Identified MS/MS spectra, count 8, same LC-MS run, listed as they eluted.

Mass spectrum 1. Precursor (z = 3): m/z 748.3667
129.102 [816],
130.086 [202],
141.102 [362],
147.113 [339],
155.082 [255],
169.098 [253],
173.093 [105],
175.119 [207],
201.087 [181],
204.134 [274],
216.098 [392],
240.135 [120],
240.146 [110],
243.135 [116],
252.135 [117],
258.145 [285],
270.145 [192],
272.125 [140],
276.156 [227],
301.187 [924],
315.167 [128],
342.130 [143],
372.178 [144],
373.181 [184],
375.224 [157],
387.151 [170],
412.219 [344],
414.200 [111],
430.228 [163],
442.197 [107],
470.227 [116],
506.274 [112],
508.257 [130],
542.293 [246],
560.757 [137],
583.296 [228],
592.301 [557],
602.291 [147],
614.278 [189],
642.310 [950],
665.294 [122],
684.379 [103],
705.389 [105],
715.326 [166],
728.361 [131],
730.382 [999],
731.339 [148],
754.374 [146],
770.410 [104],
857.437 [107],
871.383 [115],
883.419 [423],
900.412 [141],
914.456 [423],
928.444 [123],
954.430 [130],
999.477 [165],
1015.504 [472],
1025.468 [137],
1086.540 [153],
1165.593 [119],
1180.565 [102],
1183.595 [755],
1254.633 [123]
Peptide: (carb)-KGEGTTTAEAAPATGSKPDEPGK
Confidence in the match: firm
Elemental formula: C92H151N27O38
Mass error: +3.1 ppm
Residues the ladder does not order: K1-A10, P18-D19
Fragment matches: 642.310 y6 | 301.187 y3 | 129.102 y1-H2O | 1183.595 y12 | 592.301 y12++ | 1015.504 y10 | 914.456 y9 | 141.102 int(AP-CO) | 412.219 y4-H2O | 147.113 y1 | 204.134 y2 | 155.082 int(PG) | 169.098 int(AP) | 542.293 int(PATGSK) | 583.296 y12-H2O++ | 130.086 y1-NH3 | 270.145 int(PAT) | 201.087 int(AE) | 999.477 y21-NH3++ | 430.228 y4 | 1086.540 y11 | 754.374 y16-H2O++ | 342.130 int(PDE) | 900.412 b9-H2O | 272.125 int(AEA) | 508.257 y10++ | 1254.633 y13 | 240.135 int(AAP) | 1165.593 y12-H2O | 252.135 int(PAT-H2O) | 470.227 int(KPDE) | 414.200 int(PATGS) | 857.437 y8 | 173.093 int(TA) | 770.410 y7

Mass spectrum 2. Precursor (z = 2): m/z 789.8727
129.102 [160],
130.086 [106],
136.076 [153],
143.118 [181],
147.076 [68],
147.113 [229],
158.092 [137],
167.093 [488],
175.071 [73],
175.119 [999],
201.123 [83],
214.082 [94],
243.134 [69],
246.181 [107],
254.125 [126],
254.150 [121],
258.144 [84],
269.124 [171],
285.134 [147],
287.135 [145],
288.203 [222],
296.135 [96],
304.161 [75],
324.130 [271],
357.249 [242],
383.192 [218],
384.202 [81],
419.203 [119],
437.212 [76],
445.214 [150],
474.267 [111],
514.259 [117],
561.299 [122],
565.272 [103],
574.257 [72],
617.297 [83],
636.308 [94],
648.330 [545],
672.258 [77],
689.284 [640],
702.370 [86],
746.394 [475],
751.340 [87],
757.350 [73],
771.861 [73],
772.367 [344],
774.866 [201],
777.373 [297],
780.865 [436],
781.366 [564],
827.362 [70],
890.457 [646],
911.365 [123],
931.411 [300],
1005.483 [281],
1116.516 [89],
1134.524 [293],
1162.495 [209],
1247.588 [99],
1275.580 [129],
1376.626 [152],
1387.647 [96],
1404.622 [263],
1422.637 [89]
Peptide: SSGGREDLESSGLQ(deam)R
Confidence in the match: firm
Elemental formula: C61H103N21O28
Mass error: +1.7 ppm
Residues the ladder does not order: G3-R5
Fragment matches: 175.119 y1 | 890.457 y8 | 689.284 b7 | 781.366 precursor-H2O++ isotope | 648.330 y6 | 780.865 precursor-H2O++ | 931.411 b9 | 777.373 y7 | 1134.524 y10 | 1005.483 y9 | 1404.622 b14 | 1162.495 b12 | 1376.626 a14 | 445.214 b5 | 287.135 y2-NH3 | 158.092 y1-NH3 | 1275.580 b13 | 561.299 y5 | 514.259 int(REDL) | 474.267 y4 | 1247.588 a13 | 1387.647 y13-NH3 | 214.082 b3-H2O | 1116.516 y10-H2O | 258.144 int(SGL) | 672.258 b7-NH3 | 304.161 y2 | 175.071 b2 | 574.257 b6 | 243.134 int(LE) | 147.076 a2

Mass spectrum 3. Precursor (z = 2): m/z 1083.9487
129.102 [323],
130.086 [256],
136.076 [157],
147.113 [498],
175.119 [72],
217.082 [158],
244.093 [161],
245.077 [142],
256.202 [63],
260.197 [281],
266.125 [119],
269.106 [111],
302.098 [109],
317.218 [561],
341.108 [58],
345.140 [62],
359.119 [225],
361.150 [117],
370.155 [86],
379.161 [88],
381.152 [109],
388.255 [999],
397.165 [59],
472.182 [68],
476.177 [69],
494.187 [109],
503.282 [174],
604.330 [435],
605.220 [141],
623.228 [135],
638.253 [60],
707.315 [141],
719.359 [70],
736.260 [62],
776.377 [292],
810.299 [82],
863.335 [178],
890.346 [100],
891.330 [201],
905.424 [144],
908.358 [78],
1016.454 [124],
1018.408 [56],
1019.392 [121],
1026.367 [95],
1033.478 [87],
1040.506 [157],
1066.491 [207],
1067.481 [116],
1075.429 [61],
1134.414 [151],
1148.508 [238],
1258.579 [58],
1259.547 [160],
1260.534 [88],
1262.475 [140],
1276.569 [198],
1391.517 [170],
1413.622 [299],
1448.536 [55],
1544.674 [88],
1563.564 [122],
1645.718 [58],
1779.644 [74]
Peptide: DQ(deam)GGYTMHQDQEGDTDAGLK
Confidence in the match: firm
Elemental formula: C87H131N25O38S
Mass error: +1.0 ppm
Residues the ladder does not order: D1-Q2
Fragment matches: 388.255 y4 | 317.218 y3 | 147.113 y1 | 604.330 y6 | 129.102 y1-H2O | 1413.622 y13 | 776.377 y8 | 260.197 y2 | 130.086 y1-NH3 | 1148.508 y11 | 359.119 b4 | 891.330 b8 | 1276.569 y12 | 863.335 a8 | 503.282 y5 | 1391.517 b12 | 244.093 int(QD) | 1259.547 y12-NH3 | 217.082 a2 | 136.076 immonium Y | 1134.414 b10 | 905.424 y9 | 245.077 b2 | 605.220 b6-H2O | 707.315 y13++ | 1262.475 b11 | 623.228 b6 | 1016.454 y10-NH3 | 1563.564 b14 | 1019.392 b9 | 266.125 int(HQ) | 269.106 int(MH) | 381.152 int(HQD) | 302.098 b3 | 379.161 int(GGYT) | 1544.674 y14 | 1033.478 y10 | 370.155 int(TMH) | 1779.644 b16 | 719.359 y7 | 736.260 b7-H2O | 345.140 int(TDAG) | 1075.429 precursor-NH3++ | 397.165 int(MHQ) | 1645.718 y15 | 341.108 b4-H2O | 1448.536 b13

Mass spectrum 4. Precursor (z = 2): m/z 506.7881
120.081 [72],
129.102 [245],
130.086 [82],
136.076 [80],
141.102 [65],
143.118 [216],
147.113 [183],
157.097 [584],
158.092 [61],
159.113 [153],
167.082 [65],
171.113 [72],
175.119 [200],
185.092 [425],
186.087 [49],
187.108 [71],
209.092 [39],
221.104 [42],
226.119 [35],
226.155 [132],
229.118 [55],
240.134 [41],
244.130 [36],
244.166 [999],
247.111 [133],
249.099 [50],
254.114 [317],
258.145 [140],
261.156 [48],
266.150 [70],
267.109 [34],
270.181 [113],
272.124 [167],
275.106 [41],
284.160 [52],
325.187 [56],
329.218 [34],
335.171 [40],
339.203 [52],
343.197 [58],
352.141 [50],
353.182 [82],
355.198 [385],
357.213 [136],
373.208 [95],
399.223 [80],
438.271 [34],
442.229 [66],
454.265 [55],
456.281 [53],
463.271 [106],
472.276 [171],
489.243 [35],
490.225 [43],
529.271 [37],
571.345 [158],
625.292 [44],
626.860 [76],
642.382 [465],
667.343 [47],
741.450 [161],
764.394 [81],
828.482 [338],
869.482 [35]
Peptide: SPSVAVVQ(deam)PK
Confidence in the match: firm
Elemental formula: C45H77N11O15
Mass error: +1.6 ppm
Residues the ladder does not order: none
Fragment matches: 244.166 y2 | 157.097 a2 | 642.382 y6 | 185.092 b2 | 355.198 y3-H2O | 828.482 y8 | 254.114 b3-H2O | 129.102 y1-H2O | 143.118 int(VA-CO) | 147.113 y1 | 472.276 y4 | 272.124 b3 | 741.450 y7 | 571.345 y5 | 159.113 int(SV-CO) | 258.145 int(SVA) | 357.213 int(SVAV) | 226.155 y2-H2O | 270.181 int(VAV) | 463.271 y9++ | 373.208 y3 | 130.086 y1-NH3 | 353.182 b4-H2O | 399.223 int(AVVQ(deam)) | 171.113 int(VA) | 187.108 int(SV) | 266.150 int(PSV-H2O) | 442.229 b5 | 167.082 b2-H2O | 229.118 int(VQ(deam)) | 454.265 y9-H2O++ | 284.160 int(PSV) | 240.134 int(SVA-H2O) | 244.130 a3

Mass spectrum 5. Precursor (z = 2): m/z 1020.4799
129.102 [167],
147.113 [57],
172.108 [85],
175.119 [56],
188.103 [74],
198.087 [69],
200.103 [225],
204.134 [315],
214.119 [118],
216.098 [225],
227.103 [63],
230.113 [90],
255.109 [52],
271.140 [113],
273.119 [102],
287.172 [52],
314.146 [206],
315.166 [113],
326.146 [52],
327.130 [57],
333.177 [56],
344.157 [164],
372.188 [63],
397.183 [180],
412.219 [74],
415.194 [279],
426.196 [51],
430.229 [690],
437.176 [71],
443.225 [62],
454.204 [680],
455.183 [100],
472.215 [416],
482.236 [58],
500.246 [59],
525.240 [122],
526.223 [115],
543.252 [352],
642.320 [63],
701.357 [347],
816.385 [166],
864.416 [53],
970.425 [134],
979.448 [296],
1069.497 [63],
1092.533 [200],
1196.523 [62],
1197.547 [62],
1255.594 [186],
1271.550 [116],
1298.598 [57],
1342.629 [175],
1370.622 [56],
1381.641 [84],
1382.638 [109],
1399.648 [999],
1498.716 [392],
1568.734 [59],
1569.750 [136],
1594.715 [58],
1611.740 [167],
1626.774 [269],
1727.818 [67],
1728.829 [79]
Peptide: (ac)-GVNTGAVGSYIYDRDPEGK
Confidence in the match: good
Elemental formula: C88H134N24O32
Mass error: -7.0 ppm
Residues the ladder does not order: G1-N3, R14-D15
Fragment matches: 1399.648 y12 | 430.229 y4 | 1498.716 y13 | 701.357 y6 | 204.134 y2 | 979.448 y8 | 1626.774 y15 | 216.098 int(NT) | 1092.533 y9 | 1255.594 y10 | 1342.629 y11 | 129.102 y1-H2O | 816.385 y7 | 344.157 int(NTGA) | 1569.750 y14 | 214.119 int(VN) | 315.166 y3-H2O | 1382.638 y12-H2O isotope | 273.119 int(NTG) | 230.113 int(TGA) | 1381.641 y12-H2O | 1728.829 y16 isotope | 412.219 y4-H2O | 188.103 int(NT-CO) | 198.087 int(NT-H2O) | 1727.818 y16 | 372.188 int(VNTG) | 227.103 int(PE) | 147.113 y1 | 333.177 y3 | 864.416 y16++ | 255.109 int(NTG-H2O)

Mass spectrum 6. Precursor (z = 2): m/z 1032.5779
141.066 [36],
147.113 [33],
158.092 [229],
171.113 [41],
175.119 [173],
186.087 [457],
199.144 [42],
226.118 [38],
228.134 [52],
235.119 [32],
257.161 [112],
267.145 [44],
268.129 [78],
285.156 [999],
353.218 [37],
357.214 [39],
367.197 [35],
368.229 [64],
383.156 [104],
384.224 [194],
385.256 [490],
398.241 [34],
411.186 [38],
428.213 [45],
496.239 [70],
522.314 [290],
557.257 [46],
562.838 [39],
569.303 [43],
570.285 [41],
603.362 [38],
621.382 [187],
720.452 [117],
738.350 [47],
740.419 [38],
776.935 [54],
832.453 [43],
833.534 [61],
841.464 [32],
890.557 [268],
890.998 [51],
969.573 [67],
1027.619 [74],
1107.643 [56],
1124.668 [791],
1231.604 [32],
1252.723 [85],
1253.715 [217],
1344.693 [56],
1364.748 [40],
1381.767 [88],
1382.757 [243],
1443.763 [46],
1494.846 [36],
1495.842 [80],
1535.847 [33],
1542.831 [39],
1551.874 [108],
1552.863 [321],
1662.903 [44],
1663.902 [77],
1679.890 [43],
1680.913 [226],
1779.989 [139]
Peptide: NAVVQGLEQ(deam)PHGLVVHPLR
Confidence in the match: firm
Elemental formula: C92H150N28O26
Mass error: +6.6 ppm
Residues the ladder does not order: N1-A2, P17-L18
Fragment matches: 285.156 b3 | 1124.668 y10 | 385.256 y3 | 186.087 b2 | 1552.863 y14 | 522.314 y4 | 890.557 y8 | 1382.757 y12 | 158.092 a2 | 1680.913 y15 | 1253.715 y11 | 384.224 b4 | 621.382 y5 | 175.119 y1 | 1779.989 y16 | 720.452 y6 | 257.161 a3 | 1495.842 y13 | 268.129 b3-NH3 | 1663.902 y15-NH3 | 1027.619 y9 | 368.229 y3-NH3 | 833.534 y7 | 1107.643 y10-NH3 | 1344.693 b13 | 776.935 y14++ | 228.134 int(VQ) | 1443.763 b14 | 428.213 int(QGLE) | 267.145 b3-H2O | 1662.903 y15-H2O | 832.453 y15-NH3++ | 569.303 b6 | 1679.890 b16 | 199.144 int(VV) | 171.113 int(AV) | 1364.748 y12-H2O | 562.838 y10++ | 1542.831 b15 | 603.362 int(PHGLVV) | 367.197 b4-NH3 | 398.241 int(AVVQ) | 1535.847 y14-NH3 | 235.119 int(PH) | 1231.604 b12

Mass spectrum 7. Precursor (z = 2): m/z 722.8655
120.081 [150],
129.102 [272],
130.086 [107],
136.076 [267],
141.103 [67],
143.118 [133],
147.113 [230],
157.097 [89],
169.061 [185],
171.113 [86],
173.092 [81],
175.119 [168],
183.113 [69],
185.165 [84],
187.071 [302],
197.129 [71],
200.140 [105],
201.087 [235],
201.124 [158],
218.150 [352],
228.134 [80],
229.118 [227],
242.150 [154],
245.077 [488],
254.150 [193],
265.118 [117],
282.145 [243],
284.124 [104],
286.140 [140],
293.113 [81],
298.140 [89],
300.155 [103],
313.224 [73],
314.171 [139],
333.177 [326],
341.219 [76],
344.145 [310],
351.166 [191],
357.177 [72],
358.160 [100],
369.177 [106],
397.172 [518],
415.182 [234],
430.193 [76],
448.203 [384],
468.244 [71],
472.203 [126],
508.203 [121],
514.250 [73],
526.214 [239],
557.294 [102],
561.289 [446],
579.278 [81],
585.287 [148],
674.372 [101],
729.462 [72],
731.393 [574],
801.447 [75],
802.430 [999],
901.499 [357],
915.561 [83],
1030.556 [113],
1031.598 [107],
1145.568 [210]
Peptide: EGLDEVAGIIN(deam)DAK
Confidence in the match: firm
Elemental formula: C61H101N15O25
Mass error: +4.9 ppm
Residues the ladder does not order: E1-G2
Fragment matches: 802.430 y8 | 731.393 y7 | 397.172 b4-H2O | 245.077 int(DE) | 561.289 y5 | 448.203 y4 | 901.499 y9 | 218.150 y2 | 333.177 y3 | 344.145 int(DEV) | 187.071 b2 | 129.102 y1-H2O | 282.145 b3-H2O | 526.214 b5-H2O | 415.182 b4 | 147.113 y1 | 229.118 int(LD) | 1145.568 y11 | 169.061 b2-H2O | 201.124 y2-NH3 | 242.150 int(AGI) | 286.140 int(GLD) | 143.118 int(GL-CO) | 130.086 y1-NH3 | 200.140 y2-H2O | 300.155 b3 | 674.372 y6 | 358.160 int(LDE) | 171.113 int(GL) | 228.134 int(VAG) | 341.219 int(VAGI) | 430.193 y4-H2O | 357.177 int(EVAG)

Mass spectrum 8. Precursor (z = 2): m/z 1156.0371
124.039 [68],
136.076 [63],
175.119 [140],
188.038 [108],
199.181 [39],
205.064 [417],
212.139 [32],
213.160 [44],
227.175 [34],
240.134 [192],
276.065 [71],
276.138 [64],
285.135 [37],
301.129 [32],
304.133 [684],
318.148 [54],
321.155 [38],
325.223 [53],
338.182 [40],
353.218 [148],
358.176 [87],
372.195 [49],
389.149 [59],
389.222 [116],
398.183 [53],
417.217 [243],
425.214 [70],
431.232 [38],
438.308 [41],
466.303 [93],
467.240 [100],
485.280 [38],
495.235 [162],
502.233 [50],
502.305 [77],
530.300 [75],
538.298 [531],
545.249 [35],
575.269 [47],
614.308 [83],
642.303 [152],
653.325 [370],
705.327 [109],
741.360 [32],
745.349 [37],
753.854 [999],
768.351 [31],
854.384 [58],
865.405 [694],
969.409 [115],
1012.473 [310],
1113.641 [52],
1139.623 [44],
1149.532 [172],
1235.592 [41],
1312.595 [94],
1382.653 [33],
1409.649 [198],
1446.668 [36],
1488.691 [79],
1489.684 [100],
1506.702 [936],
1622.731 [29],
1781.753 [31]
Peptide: GM(ox)VLLC(cam)DPPYHFPDDLSYR
Confidence in the match: firm
Elemental formula: C104H151N25O31S2
Mass error: +6.4 ppm
Residues the ladder does not order: G1-M2, C6-D7
Fragment matches: 753.854 y12++ | 1506.702 y12 | 865.405 y7 | 304.133 b3 | 538.298 y4 | 205.064 b2 | 653.325 y5 | 1012.473 y8 | 417.217 b4 | 1409.649 y11 | 240.134 b3-CH4SO | 1149.532 y9 | 495.235 int(PPYH) | 642.303 int(PPYHF) | 353.218 b4-CH4SO | 175.119 y1 | 389.222 a4 | 705.327 y11++ | 1489.684 y12-NH3 | 1312.595 y10 | 466.303 b5-CH4SO | 358.176 int(PPY) | 1488.691 y12-H2O | 502.305 a5 | 530.300 b5 | 276.065 int(C(cam)D) | 425.214 y3 | 276.138 a3 | 136.076 immonium Y | 389.149 int(LC(cam)D) | 398.183 int(PYH) | 502.233 int(LLC(cam)D) | 575.269 y9++ | 213.160 int(VL) | 1235.592 b11-CH4SO | 338.182 y2 | 199.181 int(LL-CO) | 321.155 y2-NH3 | 285.135 int(HF) | 545.249 int(PYHF) | 227.175 int(LL) | 1382.653 b12-CH4SO | 301.129 int(YH) | 741.360 b7-CH4SO | 1781.753 y14 | 768.351 y6

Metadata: In terms of species, the sample is from Homo sapiens. The sample: clinical group: histologically normal; time: fetal; material: brain; extract: basic reversed-phase peptide fractionation; method: basic reversed-phase fractionation, LTQ Orbitrap Elite; fraction: 16. The proteins underwent trypsin digestion. How were the ions fragmented? By HCD.